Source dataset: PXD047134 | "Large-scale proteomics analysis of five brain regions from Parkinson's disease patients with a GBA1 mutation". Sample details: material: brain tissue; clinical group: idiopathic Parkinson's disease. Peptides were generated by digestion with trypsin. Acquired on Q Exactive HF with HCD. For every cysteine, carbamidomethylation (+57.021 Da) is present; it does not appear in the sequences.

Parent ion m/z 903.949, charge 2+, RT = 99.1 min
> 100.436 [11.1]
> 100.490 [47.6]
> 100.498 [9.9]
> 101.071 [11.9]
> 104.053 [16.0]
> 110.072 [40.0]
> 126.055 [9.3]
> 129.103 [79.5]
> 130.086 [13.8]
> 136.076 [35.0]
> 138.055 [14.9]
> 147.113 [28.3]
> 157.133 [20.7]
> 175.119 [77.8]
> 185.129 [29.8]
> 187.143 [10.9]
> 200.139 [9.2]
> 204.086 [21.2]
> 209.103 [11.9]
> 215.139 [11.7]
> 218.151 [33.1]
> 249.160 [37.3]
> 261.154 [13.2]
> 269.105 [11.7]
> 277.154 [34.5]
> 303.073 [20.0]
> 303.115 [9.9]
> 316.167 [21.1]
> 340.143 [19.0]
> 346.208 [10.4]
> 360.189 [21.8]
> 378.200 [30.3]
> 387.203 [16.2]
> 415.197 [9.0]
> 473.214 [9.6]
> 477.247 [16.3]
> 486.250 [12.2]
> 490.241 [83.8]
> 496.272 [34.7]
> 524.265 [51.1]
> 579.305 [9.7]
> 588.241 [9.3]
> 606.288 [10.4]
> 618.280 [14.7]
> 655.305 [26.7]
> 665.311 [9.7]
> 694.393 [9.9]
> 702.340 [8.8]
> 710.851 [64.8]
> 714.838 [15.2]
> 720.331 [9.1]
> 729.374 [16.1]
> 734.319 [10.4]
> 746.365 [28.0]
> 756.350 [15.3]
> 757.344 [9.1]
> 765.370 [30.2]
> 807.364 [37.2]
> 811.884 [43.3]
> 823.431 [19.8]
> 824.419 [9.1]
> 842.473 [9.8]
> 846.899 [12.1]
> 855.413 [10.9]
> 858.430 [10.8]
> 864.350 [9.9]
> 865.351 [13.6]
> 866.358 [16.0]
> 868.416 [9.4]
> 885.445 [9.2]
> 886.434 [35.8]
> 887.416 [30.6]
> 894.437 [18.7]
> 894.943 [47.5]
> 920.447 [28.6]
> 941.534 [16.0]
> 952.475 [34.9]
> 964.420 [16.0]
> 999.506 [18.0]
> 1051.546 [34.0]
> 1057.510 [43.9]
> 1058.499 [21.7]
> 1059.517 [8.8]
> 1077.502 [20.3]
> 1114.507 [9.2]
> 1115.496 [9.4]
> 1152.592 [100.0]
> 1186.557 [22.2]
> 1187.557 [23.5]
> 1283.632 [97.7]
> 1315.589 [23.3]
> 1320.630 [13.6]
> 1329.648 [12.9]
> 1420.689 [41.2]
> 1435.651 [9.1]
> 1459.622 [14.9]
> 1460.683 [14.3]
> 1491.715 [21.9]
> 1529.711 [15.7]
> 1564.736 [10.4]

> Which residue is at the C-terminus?
That is arginine (R).

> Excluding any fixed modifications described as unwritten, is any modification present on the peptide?
No, there is none to report.

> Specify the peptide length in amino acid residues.
The peptide has 15 residues.

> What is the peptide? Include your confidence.
AIMAHMTVEEIYKDR [high]

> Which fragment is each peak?
104.053: M immonium
110.072: H immonium
136.076: Y immonium
157.133: a2
175.119: y1
185.129: b2
316.167: b3
340.143: internal MAH
387.203: b4
496.272: a5
524.265: b5
655.305: b6
694.393: y5
702.340: y11-NH3^2
710.851: y11^2
746.365: y12^2
756.350: b7
811.884: y13^2
823.431: y6
855.413: b8
868.416: y14^2
894.943: parent-H2O^2
952.475: y7
1051.546: y8
1152.592: y9
1283.632: y10
1420.689: y11
1491.715: y12

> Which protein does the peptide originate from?
Flotillin-1 (FLOT1, O75955), residues 110 to 124.

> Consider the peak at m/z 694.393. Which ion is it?
mz=694.393; ion=y5; description=the last 5 residues (IYKDR), charge 1+